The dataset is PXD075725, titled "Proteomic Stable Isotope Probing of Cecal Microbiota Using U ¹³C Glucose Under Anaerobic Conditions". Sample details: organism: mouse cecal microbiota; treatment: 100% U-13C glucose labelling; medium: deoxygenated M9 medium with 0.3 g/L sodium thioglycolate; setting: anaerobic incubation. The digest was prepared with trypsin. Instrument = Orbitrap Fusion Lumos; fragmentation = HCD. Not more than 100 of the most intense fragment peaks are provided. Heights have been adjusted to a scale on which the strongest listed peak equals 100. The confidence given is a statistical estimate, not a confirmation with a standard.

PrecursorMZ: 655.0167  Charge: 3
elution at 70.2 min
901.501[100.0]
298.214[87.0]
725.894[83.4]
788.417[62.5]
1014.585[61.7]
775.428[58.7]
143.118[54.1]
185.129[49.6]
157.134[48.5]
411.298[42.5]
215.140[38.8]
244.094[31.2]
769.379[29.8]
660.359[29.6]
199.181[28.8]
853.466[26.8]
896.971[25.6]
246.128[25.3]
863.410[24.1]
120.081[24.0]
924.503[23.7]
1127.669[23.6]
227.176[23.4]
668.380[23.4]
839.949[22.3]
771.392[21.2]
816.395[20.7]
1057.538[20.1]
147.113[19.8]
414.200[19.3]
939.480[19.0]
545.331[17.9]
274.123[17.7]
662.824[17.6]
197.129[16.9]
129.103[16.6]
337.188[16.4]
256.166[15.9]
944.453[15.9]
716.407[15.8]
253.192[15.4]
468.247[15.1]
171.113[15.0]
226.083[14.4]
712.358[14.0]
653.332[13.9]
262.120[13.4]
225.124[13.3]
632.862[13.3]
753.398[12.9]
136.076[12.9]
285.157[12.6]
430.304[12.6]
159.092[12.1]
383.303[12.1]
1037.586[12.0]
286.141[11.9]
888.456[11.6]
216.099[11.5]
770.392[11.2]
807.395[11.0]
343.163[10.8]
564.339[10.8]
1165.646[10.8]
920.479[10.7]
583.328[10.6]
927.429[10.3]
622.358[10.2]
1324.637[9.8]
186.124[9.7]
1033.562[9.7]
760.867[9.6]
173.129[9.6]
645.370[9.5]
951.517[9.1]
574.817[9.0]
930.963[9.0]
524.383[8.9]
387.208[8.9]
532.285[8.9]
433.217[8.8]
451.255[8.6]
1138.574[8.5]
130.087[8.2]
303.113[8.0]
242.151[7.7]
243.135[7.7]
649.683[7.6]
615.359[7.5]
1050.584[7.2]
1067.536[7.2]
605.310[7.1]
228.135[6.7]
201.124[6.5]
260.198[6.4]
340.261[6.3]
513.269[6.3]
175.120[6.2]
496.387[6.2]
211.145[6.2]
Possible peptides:
1) GLNEVDAVQLAHALVNGSR - secure
PTMs: none | Elemental formula: C83H139N27O28 | Precursor mass error: -0.0 ppm | Matched intensity: 27% | Neutral mass: 1962.028 Da
Annotated peaks: 143.118 = a2; 171.113 = b2; 175.120 = y1; 285.157 = b3; 286.141 = internal-VDA; 343.163 = internal-NEV; 414.200 = b4; 433.217 = y4; 513.269 = b5; 532.285 = y5; 574.817 = y11-NH3 2+; 583.328 = y11 2+; 632.862 = y12 2+; 645.370 = y6; 668.380 = y13 2+; 716.407 = y7; 725.894 = y14 2+; 775.428 = y15 2+; 839.949 = y16 2+; 853.466 = y8; 888.456 = y17-NH3 2+; 896.971 = y17 2+; 924.503 = y9; 1037.586 = y10; 1165.646 = y11
Looks chimeric with: C[+57.0215]IIIGPMIMMK (2+, m/z 653.84): 147.113 = y1; 274.123 = b2; 387.208 = b3; 807.395 = y7; 920.479 = y8; 1033.562 = y9